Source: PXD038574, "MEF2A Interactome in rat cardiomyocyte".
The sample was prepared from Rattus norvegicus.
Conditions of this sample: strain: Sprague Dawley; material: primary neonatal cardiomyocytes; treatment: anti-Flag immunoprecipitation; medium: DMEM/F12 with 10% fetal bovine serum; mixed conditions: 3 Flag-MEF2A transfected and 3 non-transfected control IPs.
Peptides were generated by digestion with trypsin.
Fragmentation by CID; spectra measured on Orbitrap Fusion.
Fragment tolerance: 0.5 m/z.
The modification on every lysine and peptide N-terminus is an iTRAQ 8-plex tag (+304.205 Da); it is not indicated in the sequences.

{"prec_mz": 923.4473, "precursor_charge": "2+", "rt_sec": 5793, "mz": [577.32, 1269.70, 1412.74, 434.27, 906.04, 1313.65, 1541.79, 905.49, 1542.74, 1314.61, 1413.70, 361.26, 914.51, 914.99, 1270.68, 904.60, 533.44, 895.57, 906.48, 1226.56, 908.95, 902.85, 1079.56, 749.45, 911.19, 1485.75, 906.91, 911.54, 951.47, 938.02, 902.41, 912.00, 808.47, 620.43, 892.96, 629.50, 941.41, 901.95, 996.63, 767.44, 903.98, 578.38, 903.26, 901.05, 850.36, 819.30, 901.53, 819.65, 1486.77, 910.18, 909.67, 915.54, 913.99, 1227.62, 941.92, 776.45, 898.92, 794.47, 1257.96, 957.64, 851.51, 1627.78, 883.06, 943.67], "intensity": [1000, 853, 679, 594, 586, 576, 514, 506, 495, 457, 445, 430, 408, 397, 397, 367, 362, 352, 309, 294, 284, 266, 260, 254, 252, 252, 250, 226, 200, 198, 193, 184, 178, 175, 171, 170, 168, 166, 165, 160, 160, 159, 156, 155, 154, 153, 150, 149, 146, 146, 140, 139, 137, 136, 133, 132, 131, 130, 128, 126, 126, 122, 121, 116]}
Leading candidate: EVSFQTTGDSEWR
Confidence: 99%
Error: -2.6 ppm
Matched intensity: 51%
Backbone bonds with an ion: 8 of 12
Protein: Complement component 1 Q subcomponent-binding protein, mitochondrial (C1qbp, O35796)
Organism: Rattus norvegicus
Observed mass: 1844.880 Da
Order taken from the database: T7-D9, S10-E11, W12-R13
Ion assignments: 361.26 is y2, 434.27 is b1, 533.44 is b2, 577.32 is y4, 578.38 is y4 iso1, 620.43 is b3, 749.45 is b4-H2O or y6, 767.44 is b4, 850.36 is y7, 895.57 is b5, 914.51 is parent-H2O(2+), 951.47 is y8, 996.63 is b6, 1079.56 is y9, 1226.56 is y10, 1227.62 is y10 iso1, 1269.70 is b9, 1270.68 is b9 iso1, 1313.65 is y11, 1314.61 is y11 iso1, 1412.74 is y12, 1413.70 is y12 iso1, 1485.75 is b11, 1486.77 is b11 iso1